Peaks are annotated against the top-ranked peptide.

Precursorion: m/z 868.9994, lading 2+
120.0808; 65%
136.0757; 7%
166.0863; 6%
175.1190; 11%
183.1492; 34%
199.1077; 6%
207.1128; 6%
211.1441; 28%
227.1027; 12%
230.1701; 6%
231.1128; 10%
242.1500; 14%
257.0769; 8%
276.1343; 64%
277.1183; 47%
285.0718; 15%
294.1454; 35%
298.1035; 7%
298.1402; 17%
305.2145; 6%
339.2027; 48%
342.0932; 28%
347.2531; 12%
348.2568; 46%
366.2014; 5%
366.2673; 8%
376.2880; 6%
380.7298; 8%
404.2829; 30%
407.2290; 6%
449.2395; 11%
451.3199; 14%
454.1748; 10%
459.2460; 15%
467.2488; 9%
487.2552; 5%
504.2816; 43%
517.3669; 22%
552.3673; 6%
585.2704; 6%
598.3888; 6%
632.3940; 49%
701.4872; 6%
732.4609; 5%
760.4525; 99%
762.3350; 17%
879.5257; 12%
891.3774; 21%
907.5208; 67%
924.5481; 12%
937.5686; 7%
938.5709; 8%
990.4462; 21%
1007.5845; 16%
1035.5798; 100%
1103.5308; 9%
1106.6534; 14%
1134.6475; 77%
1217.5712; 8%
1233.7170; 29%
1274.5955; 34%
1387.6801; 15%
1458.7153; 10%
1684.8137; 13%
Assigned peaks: 166.0863 -> y1 +F; 294.1454 -> y2 +Q; 407.2290 -> y3 +L; 504.2816 -> y4 +P; 404.2829 -> b1 +[TMTpro]-V; 517.3669 -> b2 +L; 632.3940 -> b3 +D; 760.4525 -> b4 +Q; 907.5208 -> b5 +F; 1035.5798 -> b6 +Q; 1134.6475 -> b7 +V; 1233.7170 -> b8 +V; 276.1343 -> y2-H2O; 277.1183 -> y2-NH3; 487.2552 -> y4-NH3; 376.2880 -> a1; 732.4609 -> a4; 879.5257 -> a5; 1007.5845 -> a6; 1106.6534 -> a7; 183.1492 -> PL-CO internal; 211.1441 -> PL internal; 242.1500 -> LQ internal; 339.2027 -> PLQ internal; 120.0808 -> imm F; 305.2145 -> whole tag
Best hit: [TMTpro]-VLDQFQVVPLQF (0.99)
Modifications: a TMTpro tag on the N-terminus | Theoretical neutral mass: 1735.9833 Da | Error: +0.5 ppm | Backbone bonds with an ion: 11 of 11 | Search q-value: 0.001 | Protein: Sortilin-related VPS10 domain containing receptor 2 (Sorcs2, D3ZW09) | Position in protein: 960-971 | Order not fixed by the main ion series: none

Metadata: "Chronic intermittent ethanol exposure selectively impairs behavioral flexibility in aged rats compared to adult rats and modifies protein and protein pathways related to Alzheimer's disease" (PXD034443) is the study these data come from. The sample is from Rattus norvegicus. The sample: material: hippocampus; time: young adult (8 weeks old at start); tmt mix: ethanol gavage and water gavage rats; fraction: 12. enzyme=trypsin. Instrument used: Q Exactive HF.